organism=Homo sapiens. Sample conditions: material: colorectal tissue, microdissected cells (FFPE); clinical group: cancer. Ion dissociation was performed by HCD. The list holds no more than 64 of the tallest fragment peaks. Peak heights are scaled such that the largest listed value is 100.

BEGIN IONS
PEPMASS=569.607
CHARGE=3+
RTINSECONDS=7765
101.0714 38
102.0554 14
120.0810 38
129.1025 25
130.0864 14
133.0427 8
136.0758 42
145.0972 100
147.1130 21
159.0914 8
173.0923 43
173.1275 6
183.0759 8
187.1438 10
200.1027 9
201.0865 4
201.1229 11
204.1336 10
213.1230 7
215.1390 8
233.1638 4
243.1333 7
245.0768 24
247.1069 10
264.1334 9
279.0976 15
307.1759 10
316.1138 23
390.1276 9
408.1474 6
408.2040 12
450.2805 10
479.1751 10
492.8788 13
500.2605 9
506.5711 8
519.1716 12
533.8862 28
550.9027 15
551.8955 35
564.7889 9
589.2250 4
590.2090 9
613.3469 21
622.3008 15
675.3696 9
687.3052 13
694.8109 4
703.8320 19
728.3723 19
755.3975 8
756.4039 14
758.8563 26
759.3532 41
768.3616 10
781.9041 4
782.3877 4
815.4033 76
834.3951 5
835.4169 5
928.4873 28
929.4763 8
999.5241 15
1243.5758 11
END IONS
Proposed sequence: TAQYDEAISDYFRK
ID confidence: 99%
Competing matches: none in contention
Formula: C76H111N19O26 | Explained intensity: 71% | Stretches of unproven order: T1-A2, F12-R13
Peaks accounted for:
- 101.07: imm Q
- 102.06: imm E
- 120.08: imm F
- 129.10: y1-18
- 130.09: y1-17
- 136.08: imm Y
- 145.10: a2
- 147.11: y1
- 173.09: b2
- 173.13: int IS-28
- 183.08: int EA-18
- 200.10: int AQ
- 201.09: int EA
- 201.12: int IS
- 245.08: int DE
- 279.10: int YD
- 307.18: y4(2+)
- 316.11: int DEA
- 408.20: y6(2+)
- 450.28: y3
- 479.18: int YDEA
- 500.26: y8(2+)
- 564.79: y9(2+)
- 613.35: y4
- 622.30: y10(2+)
- 703.83: y11(2+)
- 728.37: y5
- 758.86: y12-18(2+)
- 759.35: y12-17(2+)
- 815.40: y6
- 928.49: y7
- 999.52: y8
- 1243.58: y10